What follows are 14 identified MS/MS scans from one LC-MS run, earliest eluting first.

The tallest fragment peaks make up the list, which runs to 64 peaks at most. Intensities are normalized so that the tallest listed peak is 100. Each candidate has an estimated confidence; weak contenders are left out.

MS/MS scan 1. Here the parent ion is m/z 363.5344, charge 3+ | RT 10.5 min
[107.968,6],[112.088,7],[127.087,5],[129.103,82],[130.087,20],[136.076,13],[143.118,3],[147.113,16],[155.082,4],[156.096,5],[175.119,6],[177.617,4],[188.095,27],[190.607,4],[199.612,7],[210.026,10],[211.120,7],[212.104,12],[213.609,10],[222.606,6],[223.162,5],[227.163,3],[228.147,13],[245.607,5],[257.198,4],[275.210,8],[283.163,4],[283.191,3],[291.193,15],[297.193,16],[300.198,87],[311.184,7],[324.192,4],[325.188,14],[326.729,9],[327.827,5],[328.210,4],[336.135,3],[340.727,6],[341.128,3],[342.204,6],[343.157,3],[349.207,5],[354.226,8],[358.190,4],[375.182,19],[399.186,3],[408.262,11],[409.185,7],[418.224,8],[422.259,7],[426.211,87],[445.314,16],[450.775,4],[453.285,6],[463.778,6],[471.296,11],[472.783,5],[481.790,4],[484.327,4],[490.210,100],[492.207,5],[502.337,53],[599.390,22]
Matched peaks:
  147.11 y1 +K
  275.21 y2 +K
  445.31 y4 +GL
  223.16 y4++
  502.34 y5 +G
  599.39 y6 +P
  300.20 y6++
  228.15 b2 +RA
  375.18 b3 +M[Oxidation]
  188.10 b3++
  490.21 b4 +D
  245.61 b4++
  129.10 y1-H2O
  130.09 y1-NH3
  257.20 y2-H2O
  211.12 b2-NH3
  311.18 b3-CH4SO
  426.21 b4-CH4SO
  399.19 b8-NH3++
  342.20 precursor-CH4SO+++
  127.09 internal-PG-CO
  155.08 internal-PG
  212.10 internal-PGG
  325.19 internal-PGGL
  453.29 internal-PGGLK
  112.09 immonium R-NH3
Proposed peptide: RAM[Oxidation]DPGGLKK (strong, 90%)
Protein match: Cilia- and flagella-associated protein 90 (Cfap90, Q9DAR0)
Precursor neutral mass: 1087.581 Da
Order not shown by the fragments: R1-A2, G7-L8

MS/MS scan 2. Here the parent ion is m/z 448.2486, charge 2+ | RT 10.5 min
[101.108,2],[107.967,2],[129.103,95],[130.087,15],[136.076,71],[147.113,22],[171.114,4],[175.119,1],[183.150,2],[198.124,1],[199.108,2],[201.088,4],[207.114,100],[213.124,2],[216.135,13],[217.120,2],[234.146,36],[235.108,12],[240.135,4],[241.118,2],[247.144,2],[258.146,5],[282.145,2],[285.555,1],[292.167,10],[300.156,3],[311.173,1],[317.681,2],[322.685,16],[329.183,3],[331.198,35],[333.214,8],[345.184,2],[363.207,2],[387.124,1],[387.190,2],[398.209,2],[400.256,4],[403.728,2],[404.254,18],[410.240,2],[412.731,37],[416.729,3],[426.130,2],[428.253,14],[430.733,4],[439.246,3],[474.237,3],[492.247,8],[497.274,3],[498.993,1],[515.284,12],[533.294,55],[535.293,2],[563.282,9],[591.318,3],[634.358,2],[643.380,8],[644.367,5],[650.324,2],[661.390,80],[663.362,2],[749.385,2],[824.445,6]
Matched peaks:
  147.11 y1 +K
  234.15 y2 +S
  333.21 y3 +V
  404.25 y4 +A
  533.29 y5 +E
  661.39 y6 +K
  331.20 y6++
  412.73 y7++ +Y
  235.11 b2 +AY
  363.21 b3 +K
  492.25 b4 +E
  563.28 b5 +A
  282.15 b5++
  749.39 b7 +VS
  129.10 y1-H2O
  130.09 y1-NH3
  216.14 y2-H2O
  217.12 y2-NH3
  515.28 y5-H2O
  258.15 y5-H2O++
  643.38 y6-H2O
  644.37 y6-NH3
  322.69 y6-NH3++
  403.73 y7-H2O++
  474.24 b4-H2O
  207.11 a2
  535.29 a5
  439.25 precursor-H2O++
  171.11 internal-AV
  201.09 internal-EA
  292.17 internal-YK
  300.16 internal-EAV
  311.17 internal-KEA-H2O
  329.18 internal-KEA
  387.19 internal-EAVS
  428.25 internal-KEAV
  101.11 immonium K
  136.08 immonium Y
Proposed peptide: AYKEAVSK (very strong, 99%)
Protein match: Transcription factor A, mitochondrial (Tfam, P40630)
Precursor neutral mass: 894.483 Da
Order not shown by the fragments: none

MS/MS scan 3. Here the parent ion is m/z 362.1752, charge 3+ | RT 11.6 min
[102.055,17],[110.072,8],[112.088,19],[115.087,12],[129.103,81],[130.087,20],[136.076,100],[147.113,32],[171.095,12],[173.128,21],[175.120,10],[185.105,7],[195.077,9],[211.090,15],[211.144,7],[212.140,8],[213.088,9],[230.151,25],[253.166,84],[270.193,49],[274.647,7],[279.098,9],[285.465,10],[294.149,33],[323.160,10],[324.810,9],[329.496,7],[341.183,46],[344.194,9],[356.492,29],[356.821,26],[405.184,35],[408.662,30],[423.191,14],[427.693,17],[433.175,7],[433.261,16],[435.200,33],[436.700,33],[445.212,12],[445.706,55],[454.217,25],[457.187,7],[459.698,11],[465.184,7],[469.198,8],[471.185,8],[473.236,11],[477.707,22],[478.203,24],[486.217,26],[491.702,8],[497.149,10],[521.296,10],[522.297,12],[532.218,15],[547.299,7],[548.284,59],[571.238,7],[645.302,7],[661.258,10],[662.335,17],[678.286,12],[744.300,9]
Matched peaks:
  147.11 y1 +K
  294.15 y2 +M[Oxidation]
  423.19 y3 +E
  486.22 y7++
  270.19 b2 +IR
  433.26 b3 +Y
  548.28 b4 +D
  274.65 b4++
  129.10 y1-H2O
  130.09 y1-NH3
  230.15 y2-CH4SO
  405.18 y3-H2O
  473.24 y4-CH4SO
  454.22 y7-CH4SO++
  477.71 y7-NH3++
  253.17 b2-NH3
  645.30 b5-NH3
  435.20 internal-RYD
  102.06 immonium E
  112.09 immonium R-NH3
  136.08 immonium Y
  478.20 y7-NH3++ M+1
Proposed peptide: IRYDNEM[Oxidation]K (very strong, 99%)
Protein match: Transcription factor A, mitochondrial (Tfam, P40630)
Precursor neutral mass: 1083.504 Da
Order not shown by the fragments: none

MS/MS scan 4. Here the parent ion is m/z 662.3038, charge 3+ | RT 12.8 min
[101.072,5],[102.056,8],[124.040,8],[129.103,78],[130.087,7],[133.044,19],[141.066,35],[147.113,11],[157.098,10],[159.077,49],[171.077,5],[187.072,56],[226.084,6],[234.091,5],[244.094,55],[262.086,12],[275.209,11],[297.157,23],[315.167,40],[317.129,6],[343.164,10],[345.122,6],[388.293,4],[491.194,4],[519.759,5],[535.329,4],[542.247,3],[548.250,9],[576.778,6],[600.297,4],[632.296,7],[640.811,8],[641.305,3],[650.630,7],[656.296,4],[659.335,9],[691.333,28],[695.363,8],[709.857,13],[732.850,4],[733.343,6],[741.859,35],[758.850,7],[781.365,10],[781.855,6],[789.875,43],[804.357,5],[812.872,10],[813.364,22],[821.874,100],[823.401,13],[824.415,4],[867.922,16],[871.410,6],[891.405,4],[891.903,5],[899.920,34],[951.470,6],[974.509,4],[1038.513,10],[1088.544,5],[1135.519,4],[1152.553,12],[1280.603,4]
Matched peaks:
  147.11 y1 +K
  275.21 y2 +K
  388.29 y3 +L
  535.33 y4 +M[Oxidation]
  695.36 y5 +C[Carbamidomethyl]
  951.47 y7 +QQ
  1038.51 y8 +S
  519.76 y8++
  1152.55 y9 +N
  576.78 y9++
  1280.60 y10 +Q
  640.81 y10++
  691.33 y11++ +T
  741.86 y12++ +T
  821.87 y13++ +C[Carbamidomethyl]
  871.41 y14++ +V
  899.92 y15++ +G
  187.07 b2 +GE
  244.09 b3 +G
  343.16 b4 +V
  129.10 y1-H2O
  130.09 y1-NH3
  974.51 y8-CH4SO
  1135.52 y9-NH3
  632.30 y10-NH3++
  659.34 y11-CH4SO++
  709.86 y12-CH4SO++
  732.85 y12-H2O++
  733.34 y12-NH3++
  789.88 y13-CH4SO++
  812.87 y13-H2O++
  813.36 y13-NH3++
  867.92 y15-CH4SO++
  891.41 y15-NH3++
  226.08 b3-H2O
  159.08 a2
  315.17 a4
  656.30 precursor-H2O+++
  157.10 internal-GV
  234.09 internal-C[Carbamidomethyl]T-CO
  262.09 internal-C[Carbamidomethyl]T
  317.13 internal-GVC[Carbamidomethyl]
  491.19 internal-C[Carbamidomethyl]TTQ
  101.07 immonium Q
  102.06 immonium E
  133.04 immonium C(cam)
  891.90 y15-NH3++ M+1
Proposed peptide: GEGVC[Carbamidomethyl]TTQNSQQC[Carbamidomethyl]M[Oxidation]LKK (very strong, 99%)
Protein match: Acrosomal protein SP-10 (Acrv1, P50289)
Precursor neutral mass: 1983.890 Da
Order not shown by the fragments: G1-E2

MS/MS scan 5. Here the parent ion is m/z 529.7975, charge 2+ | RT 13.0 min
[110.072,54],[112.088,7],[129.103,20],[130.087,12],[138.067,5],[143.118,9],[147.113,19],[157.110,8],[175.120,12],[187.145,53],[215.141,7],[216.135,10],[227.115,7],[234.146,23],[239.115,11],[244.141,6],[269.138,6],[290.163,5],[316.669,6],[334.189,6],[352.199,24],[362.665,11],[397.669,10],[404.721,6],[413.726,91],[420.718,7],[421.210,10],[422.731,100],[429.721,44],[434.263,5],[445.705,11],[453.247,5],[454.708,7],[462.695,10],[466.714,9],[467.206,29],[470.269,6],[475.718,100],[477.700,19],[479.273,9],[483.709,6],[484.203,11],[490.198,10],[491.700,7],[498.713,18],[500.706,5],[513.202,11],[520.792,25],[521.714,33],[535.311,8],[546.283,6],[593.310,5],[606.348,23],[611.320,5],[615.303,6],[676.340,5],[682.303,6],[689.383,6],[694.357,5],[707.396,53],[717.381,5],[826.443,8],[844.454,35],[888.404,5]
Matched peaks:
  147.11 y1 +K
  234.15 y2 +S
  434.26 y4 +SL
  535.31 y5 +T
  606.35 y6 +A
  707.40 y7 +T
  844.45 y8 +H
  422.73 y8++
  479.27 y9++ +L
  215.14 b2 +TL
  352.20 b3 +H
  453.25 b4 +T
  129.10 y1-H2O
  130.09 y1-NH3
  216.14 y2-H2O
  689.38 y7-H2O
  826.44 y8-H2O
  413.73 y8-H2O++
  470.27 y9-H2O++
  334.19 b3-H2O
  694.36 b7-H2O
  187.15 a2
  520.79 precursor-H2O++
  239.12 internal-HT
  110.07 immonium H
Proposed peptide: TLHTATSLSK (very strong, 99%)
Protein match: Piercer of microtubule wall 2 protein (Pierce2, V9GXK1)
Precursor neutral mass: 1057.580 Da
Order not shown by the fragments: S7-L8

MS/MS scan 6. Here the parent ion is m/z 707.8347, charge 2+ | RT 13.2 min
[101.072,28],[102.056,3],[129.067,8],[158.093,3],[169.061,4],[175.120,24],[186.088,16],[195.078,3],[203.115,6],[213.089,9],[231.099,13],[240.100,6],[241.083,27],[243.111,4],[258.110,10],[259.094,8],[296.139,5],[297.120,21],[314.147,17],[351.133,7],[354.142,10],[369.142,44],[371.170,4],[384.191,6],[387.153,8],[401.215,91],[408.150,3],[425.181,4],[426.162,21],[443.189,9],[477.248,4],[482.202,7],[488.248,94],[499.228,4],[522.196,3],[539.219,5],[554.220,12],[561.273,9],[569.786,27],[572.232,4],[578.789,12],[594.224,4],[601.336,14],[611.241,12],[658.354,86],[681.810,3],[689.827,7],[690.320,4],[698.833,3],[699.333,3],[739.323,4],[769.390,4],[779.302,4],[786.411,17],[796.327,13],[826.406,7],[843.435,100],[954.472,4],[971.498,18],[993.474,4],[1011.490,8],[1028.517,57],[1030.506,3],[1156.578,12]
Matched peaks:
  175.12 y1 +R
  401.22 y3 +PE
  488.25 y4 +S
  601.34 y5 +L
  658.35 y6 +G
  786.41 y7 +Q
  843.44 y8 +G
  971.50 y9 +Q
  1028.52 y10 +G
  1156.58 y11 +Q
  578.79 y11++
  259.09 b2 +EE
  387.15 b3 +Q
  572.23 b5 +GQ
  158.09 y1-NH3
  384.19 y3-NH3
  769.39 y7-NH3
  826.41 y8-NH3
  954.47 y9-NH3
  477.25 y9-H2O++
  1011.49 y10-NH3
  569.79 y11-H2O++
  241.08 b2-H2O
  369.14 b3-H2O
  426.16 b4-H2O
  554.22 b5-H2O
  611.24 b6-H2O
  796.33 b8-H2O
  102.06 a1
  231.10 a2
  698.83 precursor-H2O++
  186.09 internal-QG
  240.10 internal-EQ-H2O
  243.11 internal-GQG
  258.11 internal-EQ
  314.15 internal-QGQ
  371.17 internal-QGQG
  443.19 internal-EQGQ
  101.07 immonium Q
  699.33 precursor-H2O++ M+1
Proposed peptide: EEQGQGQGLSPER (very strong, 99%)
Protein match: Protamine-2 (Prm2, P07978)
Precursor neutral mass: 1413.655 Da
Order not shown by the fragments: P11-E12

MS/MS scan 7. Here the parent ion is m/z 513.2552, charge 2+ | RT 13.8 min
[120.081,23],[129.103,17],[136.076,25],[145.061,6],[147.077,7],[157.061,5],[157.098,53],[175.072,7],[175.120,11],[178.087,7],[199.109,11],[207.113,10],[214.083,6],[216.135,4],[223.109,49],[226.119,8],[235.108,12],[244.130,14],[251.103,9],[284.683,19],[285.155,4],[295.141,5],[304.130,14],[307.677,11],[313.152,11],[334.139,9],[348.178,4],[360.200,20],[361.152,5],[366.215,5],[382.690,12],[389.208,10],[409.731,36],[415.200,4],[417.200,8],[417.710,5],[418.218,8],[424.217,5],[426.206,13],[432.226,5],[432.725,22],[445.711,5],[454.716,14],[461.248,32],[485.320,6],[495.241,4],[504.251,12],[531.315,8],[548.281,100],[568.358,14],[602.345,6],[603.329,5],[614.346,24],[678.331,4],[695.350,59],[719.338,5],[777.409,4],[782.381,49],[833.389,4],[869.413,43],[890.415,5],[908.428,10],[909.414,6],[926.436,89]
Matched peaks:
  175.12 y1 +R
  360.20 y3 +GQ
  461.25 y4 +T
  548.28 y5 +S
  695.35 y6 +F
  348.18 y6++
  782.38 y7 +S
  869.41 y8 +S
  926.44 y9 +G
  157.10 b2 +VG
  244.13 b3 +S
  382.69 y7-H2O++
  426.21 y8-H2O++
  908.43 y9-H2O
  909.41 y9-NH3
  454.72 y9-H2O++
  226.12 b3-H2O
  313.15 b4-H2O
  833.39 b9-H2O
  129.10 a2
  216.14 a3
  504.25 precursor-H2O++
  145.06 internal-GS
  147.08 internal-SS-CO
  157.06 internal-SS-H2O
  175.07 internal-SS
  207.11 internal-SF-CO
  235.11 internal-SF
  120.08 immonium F
Proposed peptide: VGSSFSTGQR (very strong, 99%)
Protein match: Heat shock protein beta-9 (Hspb9, Q9DAM3)
Precursor neutral mass: 1024.496 Da
Order not shown by the fragments: G8-Q9

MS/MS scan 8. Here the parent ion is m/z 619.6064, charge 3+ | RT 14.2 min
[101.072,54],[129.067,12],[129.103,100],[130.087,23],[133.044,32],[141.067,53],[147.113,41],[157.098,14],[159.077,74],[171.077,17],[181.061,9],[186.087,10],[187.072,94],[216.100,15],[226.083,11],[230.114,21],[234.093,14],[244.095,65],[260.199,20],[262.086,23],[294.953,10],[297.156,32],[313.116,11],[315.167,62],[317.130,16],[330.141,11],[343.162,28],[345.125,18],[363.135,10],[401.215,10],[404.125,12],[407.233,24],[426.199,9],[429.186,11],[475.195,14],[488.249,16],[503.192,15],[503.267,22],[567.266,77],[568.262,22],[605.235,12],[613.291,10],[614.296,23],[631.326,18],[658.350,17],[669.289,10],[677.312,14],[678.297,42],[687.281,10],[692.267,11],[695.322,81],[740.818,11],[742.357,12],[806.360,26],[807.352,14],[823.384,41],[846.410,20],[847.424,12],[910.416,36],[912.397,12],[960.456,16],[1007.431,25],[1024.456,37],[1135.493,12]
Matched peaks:
  147.11 y1 +K
  260.20 y2 +L
  407.23 y3 +M[Oxidation]
  567.27 y4 +C[Carbamidomethyl]
  695.32 y5 +Q
  823.38 y6 +Q
  910.42 y7 +S
  1024.46 y8 +N
  807.35 y13++
  187.07 b2 +GE
  244.10 b3 +G
  343.16 b4 +V
  503.19 b5 +C[Carbamidomethyl]
  129.10 y1-H2O
  130.09 y1-NH3
  503.27 y4-CH4SO
  631.33 y5-CH4SO
  678.30 y5-NH3
  806.36 y6-NH3
  960.46 y8-CH4SO
  1007.43 y8-NH3
  1135.49 y9-NH3
  669.29 y11-NH3++
  226.08 b3-H2O
  687.28 b7-H2O
  159.08 a2
  216.10 a3
  315.17 a4
  475.20 a5
  157.10 internal-GV
  230.11 internal-TQ
  234.09 internal-C[Carbamidomethyl]T-CO
  262.09 internal-C[Carbamidomethyl]T
  317.13 internal-GVC[Carbamidomethyl]
  330.14 internal-QNS
  345.13 internal-C[Carbamidomethyl]TT-H2O
  363.14 internal-C[Carbamidomethyl]TT
  101.07 immonium Q
  133.04 immonium C(cam)
Proposed peptide: GEGVC[Carbamidomethyl]TTQNSQQC[Carbamidomethyl]M[Oxidation]LK (very strong, 99%)
Protein match: Acrosomal protein SP-10 (Acrv1, P50289)
Precursor neutral mass: 1855.797 Da
Order not shown by the fragments: G1-E2, T6-Q8

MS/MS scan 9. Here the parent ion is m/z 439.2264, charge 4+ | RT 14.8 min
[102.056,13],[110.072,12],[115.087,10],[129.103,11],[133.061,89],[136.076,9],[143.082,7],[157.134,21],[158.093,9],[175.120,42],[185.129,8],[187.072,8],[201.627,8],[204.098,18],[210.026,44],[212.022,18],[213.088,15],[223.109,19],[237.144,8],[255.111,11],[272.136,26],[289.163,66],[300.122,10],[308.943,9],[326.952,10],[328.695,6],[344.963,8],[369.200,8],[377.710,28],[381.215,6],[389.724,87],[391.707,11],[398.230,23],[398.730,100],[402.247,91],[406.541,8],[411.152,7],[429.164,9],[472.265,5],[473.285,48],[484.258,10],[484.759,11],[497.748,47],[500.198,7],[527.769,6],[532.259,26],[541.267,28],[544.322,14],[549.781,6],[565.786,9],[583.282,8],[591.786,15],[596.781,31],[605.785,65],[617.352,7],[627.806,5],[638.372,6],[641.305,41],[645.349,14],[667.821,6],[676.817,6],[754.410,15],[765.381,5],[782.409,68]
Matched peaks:
  175.12 y1 +R
  289.16 y2 +N
  402.25 y3 +I
  201.63 y3++
  473.29 y4 +A
  237.14 y4++
  544.32 y5 +A
  645.35 b5
  782.41 b6 +H
  391.71 b6++
  497.75 b8++ +PD
  541.27 b9++ +S
  605.79 b10++ +E
  641.31 b11++ +A
  676.82 b12++ +A
  158.09 y1-NH3
  272.14 y2-NH3
  765.38 b6-NH3
  532.26 b9-H2O++
  596.78 b10-H2O++
  667.82 b12-H2O++
  617.35 a5
  754.41 a6
  115.09 internal-AA-CO
  143.08 internal-AA
  157.13 internal-AI-CO
  185.13 internal-AI
  213.09 internal-PD
  300.12 internal-PDS
  429.16 internal-PDSE
  500.20 internal-PDSEA
  102.06 immonium E
  110.07 immonium H
Proposed peptide: VRQNFHPDSEAAINR (very strong, 99%)
Protein match: Ferritin, mitochondrial (Ftmt, Q9D5H4)
Precursor neutral mass: 1752.876 Da
Order not shown by the fragments: V1-F5, P7-D8

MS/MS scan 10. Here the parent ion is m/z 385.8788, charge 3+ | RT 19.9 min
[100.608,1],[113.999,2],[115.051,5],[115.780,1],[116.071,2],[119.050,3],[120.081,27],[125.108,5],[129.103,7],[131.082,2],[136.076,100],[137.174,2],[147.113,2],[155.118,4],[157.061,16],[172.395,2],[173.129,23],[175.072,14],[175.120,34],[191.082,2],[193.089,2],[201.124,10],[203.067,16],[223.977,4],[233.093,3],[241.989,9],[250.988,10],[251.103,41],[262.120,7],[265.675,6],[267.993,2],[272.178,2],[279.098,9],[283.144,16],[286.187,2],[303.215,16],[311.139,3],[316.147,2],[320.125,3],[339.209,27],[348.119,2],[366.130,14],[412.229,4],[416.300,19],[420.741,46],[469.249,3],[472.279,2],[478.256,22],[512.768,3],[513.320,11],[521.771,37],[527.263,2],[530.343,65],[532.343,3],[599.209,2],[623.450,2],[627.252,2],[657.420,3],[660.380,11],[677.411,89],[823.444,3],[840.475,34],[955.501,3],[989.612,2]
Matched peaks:
  175.12 y1 +R
  303.22 y2 +K
  416.30 y3 +I
  530.34 y4 +N
  265.68 y4++
  677.41 y5 +F
  339.21 y5++
  840.48 y6 +Y
  420.74 y6++
  955.50 y7 +D
  478.26 y7++
  521.77 y8++ +S
  201.12 b2 +LS
  316.15 b3 +D
  286.19 y2-NH3
  513.32 y4-NH3
  660.38 y5-NH3
  823.44 y6-NH3
  412.23 y6-NH3++
  469.25 y7-H2O++
  512.77 y8-H2O++
  173.13 a2
  175.07 internal-SD-CO
  203.07 internal-SD
  251.10 internal-DY-CO
  262.12 internal-FN
  279.10 internal-DY
  283.14 internal-YF-CO
  311.14 internal-YF
  348.12 internal-SDY-H2O
  366.13 internal-SDY
  120.08 immonium F
  136.08 immonium Y
Proposed peptide: LSDYFNIKR (very strong, 99%)
Protein match: Sperm equatorial segment protein 1 (Spesp1, Q9D5A0)
Precursor neutral mass: 1154.615 Da
Order not shown by the fragments: none

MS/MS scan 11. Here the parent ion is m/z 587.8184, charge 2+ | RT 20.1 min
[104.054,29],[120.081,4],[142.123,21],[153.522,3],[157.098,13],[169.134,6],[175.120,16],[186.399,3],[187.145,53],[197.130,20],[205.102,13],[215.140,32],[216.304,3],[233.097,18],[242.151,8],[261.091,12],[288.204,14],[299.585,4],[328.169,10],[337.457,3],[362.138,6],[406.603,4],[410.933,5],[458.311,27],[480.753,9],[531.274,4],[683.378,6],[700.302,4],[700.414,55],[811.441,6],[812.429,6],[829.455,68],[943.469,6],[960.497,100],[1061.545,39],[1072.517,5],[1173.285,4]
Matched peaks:
  175.12 y1 +R
  288.20 y2 +L
  458.31 y4 +GI
  700.41 y6 +NQ
  829.46 y7 +E
  960.50 y8 +M
  480.75 y8++
  1061.55 y9 +T
  531.27 y9++
  215.14 b2 +IT
  811.44 y7-H2O
  812.43 y7-NH3
  943.47 y8-NH3
  197.13 b2-H2O
  328.17 b3-H2O
  700.30 b6-NH3
  187.15 a2
  205.10 internal-TM-CO
  233.10 internal-TM
  261.09 internal-ME
  362.14 internal-TME
  104.05 immonium M
Proposed peptide: ITMENQGILR (very strong, 99%)
Protein match: Sperm axonemal maintenance protein CFAP97D1 (Cfap97d1, Q9DAN9)
Precursor neutral mass: 1173.622 Da
Order not shown by the fragments: N5-Q6, G7-I8

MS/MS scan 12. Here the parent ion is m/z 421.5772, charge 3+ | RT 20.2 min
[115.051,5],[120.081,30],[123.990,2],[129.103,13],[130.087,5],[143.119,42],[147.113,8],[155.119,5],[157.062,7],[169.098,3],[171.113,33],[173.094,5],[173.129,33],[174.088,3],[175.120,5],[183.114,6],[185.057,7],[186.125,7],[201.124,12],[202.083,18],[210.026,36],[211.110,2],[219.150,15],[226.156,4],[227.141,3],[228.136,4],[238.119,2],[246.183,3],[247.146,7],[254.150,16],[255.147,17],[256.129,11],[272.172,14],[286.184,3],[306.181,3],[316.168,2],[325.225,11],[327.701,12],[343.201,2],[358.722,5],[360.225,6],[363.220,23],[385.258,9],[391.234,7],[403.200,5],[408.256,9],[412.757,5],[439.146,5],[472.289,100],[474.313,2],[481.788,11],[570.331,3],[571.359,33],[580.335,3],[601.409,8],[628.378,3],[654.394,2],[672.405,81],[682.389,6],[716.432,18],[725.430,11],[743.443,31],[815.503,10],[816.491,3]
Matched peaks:
  147.11 y1 +K
  246.18 y2 +V
  360.23 y3 +N
  601.41 y5 +KL
  716.43 y6 +D
  358.72 y6++
  815.50 y7 +V
  408.26 y7++
  481.79 y8++ +F
  202.08 b2 +SN
  129.10 y1-H2O
  130.09 y1-NH3
  343.20 y3-NH3
  185.06 b2-NH3
  174.09 a2
  120.08 immonium F
Proposed peptide: SNVFVDKLNVK (very strong, 99%)
Protein match: Myeloid leukemia factor 1 (Mlf1, Q9QWV4)
Precursor neutral mass: 1261.710 Da
Order not shown by the fragments: S1-N2, K7-L8

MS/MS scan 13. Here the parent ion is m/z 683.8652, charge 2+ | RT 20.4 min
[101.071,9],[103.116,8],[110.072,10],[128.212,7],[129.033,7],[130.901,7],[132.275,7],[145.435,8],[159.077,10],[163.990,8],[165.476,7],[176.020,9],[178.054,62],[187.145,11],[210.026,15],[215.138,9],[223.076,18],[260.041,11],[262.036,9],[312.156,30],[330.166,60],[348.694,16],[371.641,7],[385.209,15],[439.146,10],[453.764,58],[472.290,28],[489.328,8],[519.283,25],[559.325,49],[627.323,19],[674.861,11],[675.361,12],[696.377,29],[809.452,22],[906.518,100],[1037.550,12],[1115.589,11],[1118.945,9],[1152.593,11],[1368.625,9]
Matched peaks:
  472.29 y4
  559.33 y5 +S
  696.38 y6 +H
  348.69 y6++
  809.45 y7 +L
  906.52 y8 +P
  453.76 y8++
  1037.55 y9 +M
  519.28 y9++
  1152.59 y10 +D
  627.32 y11++ +T
  215.14 b2 +IT
  330.17 b3 +D
  312.16 b3-H2O
  187.15 a2
  674.86 precursor-H2O++
  675.36 precursor-NH3++
  385.21 internal-SPLS
  110.07 immonium H
Proposed peptide: ITDMPLHSPLSR (very strong, 99%)
Protein match: Sperm-associated microtubule inner protein 10 (Spmip10, Q9D9I1)
Precursor neutral mass: 1365.716 Da
Order not shown by the fragments: P9-R12

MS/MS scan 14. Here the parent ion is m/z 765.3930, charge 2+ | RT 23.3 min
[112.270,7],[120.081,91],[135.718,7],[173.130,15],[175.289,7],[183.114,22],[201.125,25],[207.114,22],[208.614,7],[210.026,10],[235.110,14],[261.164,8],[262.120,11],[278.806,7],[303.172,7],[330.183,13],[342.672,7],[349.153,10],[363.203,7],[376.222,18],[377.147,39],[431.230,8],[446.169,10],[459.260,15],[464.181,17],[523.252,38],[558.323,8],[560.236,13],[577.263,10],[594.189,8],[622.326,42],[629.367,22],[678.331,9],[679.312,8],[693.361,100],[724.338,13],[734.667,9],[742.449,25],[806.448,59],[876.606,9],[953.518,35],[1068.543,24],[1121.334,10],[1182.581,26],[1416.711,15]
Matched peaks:
  376.22 y3 +TQK
  523.25 y4 +M[Oxidation]
  622.33 y5 +V
  693.36 y6 +A
  806.45 y7 +L
  953.52 y8 +F
  1068.54 y9 +D
  1182.58 y10 +N
  201.13 b2 +IS
  577.26 b5 +FND
  724.34 b6 +F
  459.26 y4-CH4SO
  558.32 y5-CH4SO
  629.37 y6-CH4SO
  742.45 y7-CH4SO
  183.11 b2-H2O
  330.18 b3-H2O
  560.24 b5-NH3
  173.13 a2
  207.11 internal-SF-CO
  235.11 internal-SF
  261.16 internal-FL
  262.12 internal-FN
  349.15 internal-SFN
  377.15 internal-FND
  464.18 internal-SFND
  120.08 immonium F
Proposed peptide: ISFNDFLAVM[Oxidation]TQK (very strong, 99%)
Protein match: Centrin-1 (Cetn1, P41209)
Precursor neutral mass: 1528.771 Da
Order not shown by the fragments: I1-S2, T11-K13

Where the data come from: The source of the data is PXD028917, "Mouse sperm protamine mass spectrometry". Sample from Mus musculus. Sample details: material: sperm; extract: acid-extracted protein, gel band of protamine 1 and 2. Digestion enzyme: trypsin. Instrument for these spectra: Q Exactive.